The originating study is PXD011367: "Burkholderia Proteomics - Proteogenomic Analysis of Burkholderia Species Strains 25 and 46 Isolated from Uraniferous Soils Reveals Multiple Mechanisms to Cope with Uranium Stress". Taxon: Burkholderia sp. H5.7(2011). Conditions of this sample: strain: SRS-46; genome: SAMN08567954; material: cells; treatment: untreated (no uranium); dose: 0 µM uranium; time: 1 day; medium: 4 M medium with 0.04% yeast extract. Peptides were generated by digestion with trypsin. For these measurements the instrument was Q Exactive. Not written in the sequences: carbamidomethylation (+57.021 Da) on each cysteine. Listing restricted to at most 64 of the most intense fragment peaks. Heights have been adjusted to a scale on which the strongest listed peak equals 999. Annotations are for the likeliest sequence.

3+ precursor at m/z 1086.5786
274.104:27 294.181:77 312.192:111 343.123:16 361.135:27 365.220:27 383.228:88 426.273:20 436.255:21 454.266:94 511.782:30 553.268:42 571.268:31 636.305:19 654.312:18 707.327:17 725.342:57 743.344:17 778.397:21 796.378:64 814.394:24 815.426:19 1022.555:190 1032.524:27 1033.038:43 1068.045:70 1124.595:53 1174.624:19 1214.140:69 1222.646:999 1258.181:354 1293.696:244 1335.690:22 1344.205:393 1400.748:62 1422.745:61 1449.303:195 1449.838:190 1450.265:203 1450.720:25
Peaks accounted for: 1022.56 y9 | 511.78 y9(2+) | 1032.52 y19(2+) | 1068.05 y20(2+) | 1124.60 y21(2+) | 1222.65 y23(2+) | 1258.18 y24(2+) | 1293.70 y25(2+) | 1344.21 y26(2+) | 1400.75 y27(2+) | 1449.30 y28(2+) | 274.10 b3 | 361.14 b4 | 571.27 b6 | 743.34 b8 | 814.39 b9 | 778.40 y6-17 | 1214.14 y23-17(2+) | 1335.69 y26-17(2+) | 343.12 b4-18 | 553.27 b6-18 | 654.31 b7-18 | 725.34 b8-18 | 796.38 b9-18 | 294.18 PIT-18 internal | 312.19 PIT internal | 383.23 PITA internal | 454.27 PITAA internal
Best candidate: TDGSPITAAPVLAGNTLVVQTNDGGLYGFRPR (confidence 0.90)
Modified residues: none | Elemental formula: C143H229N41O46 | Precursor mass error: +9.2 ppm | Intensity explained: 84% | Cleavages seen: 11 of 31 | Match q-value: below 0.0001 | From protein: Outer membrane protein assembly factor BamB (bamB, A0ABD4DUI4) | Stretches of unproven order: T1-G3, P10-V11, G14-D23, G24-R32